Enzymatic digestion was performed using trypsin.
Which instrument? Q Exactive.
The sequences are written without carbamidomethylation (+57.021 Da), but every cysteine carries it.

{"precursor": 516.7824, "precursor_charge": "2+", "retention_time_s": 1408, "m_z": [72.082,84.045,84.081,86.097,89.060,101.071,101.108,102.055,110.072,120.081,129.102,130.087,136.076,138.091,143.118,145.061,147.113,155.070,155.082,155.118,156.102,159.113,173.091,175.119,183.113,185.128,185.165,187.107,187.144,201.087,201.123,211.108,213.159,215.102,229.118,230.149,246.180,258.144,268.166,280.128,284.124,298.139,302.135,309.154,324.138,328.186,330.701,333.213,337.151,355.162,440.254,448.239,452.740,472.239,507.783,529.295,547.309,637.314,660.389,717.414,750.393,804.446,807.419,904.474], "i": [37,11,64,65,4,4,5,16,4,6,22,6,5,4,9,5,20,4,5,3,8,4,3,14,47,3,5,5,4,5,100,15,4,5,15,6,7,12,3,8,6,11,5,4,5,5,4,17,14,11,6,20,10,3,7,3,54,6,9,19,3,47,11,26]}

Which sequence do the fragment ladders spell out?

The precursor appears at m/z 516.7824 with charge 2+; its neutral mass is 1031.550 Da.

With water plus a proton (19.018) as the starting point, the y ladder from the C-terminus reads:
y1 147.113: +128.095 = K
y2 246.180: +99.067 = V
y3 333.213: +87.033 = S
y4 448.239: +115.026 = D
y5 547.309: +99.070 = V
y6 660.389: +113.080 = L/I
y7 717.414: +57.025 = G
y8 804.446: +87.032 = S
Last y ion to whole peptide (MH+): 228.11 = possibly D + L/I, or E + V, or M + P (order not shown)

Together the steps give {228.11}SGLVDSVK, with each open stretch written as its mass. L = Leu or Ile.

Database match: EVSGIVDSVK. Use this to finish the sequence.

The gap of 228.11 is EV, calculated 228.111.
Peptide mass: 1031.550 Da (calculated).

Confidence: 0.99
Ions assigned:
mz,ion
201.123,a2
86.097,imm L/I
84.081,imm K-NH3
547.309,y5
804.446,y8
72.082,imm V
129.102,y1-H2O
448.239,y4
147.113,y1
717.414,y7
333.213,y3
102.055,a1
211.108,b2-H2O
229.118,b2
258.144,int(SGI)
84.045,imm E-H2O
355.162,b4-H2O
298.139,b3-H2O
660.389,y6
246.180,y2
130.087,y1-NH3
284.124,int(VDS-H2O)
328.186,int(IVD)
101.108,imm K
187.107,int(VS)
185.165,int(IV-CO)
215.102,int(VD)
302.135,int(VDS)
145.061,int(SG)
213.159,int(IV)
159.113,int(VS-CO)
330.701,y6++
529.295,y5-H2O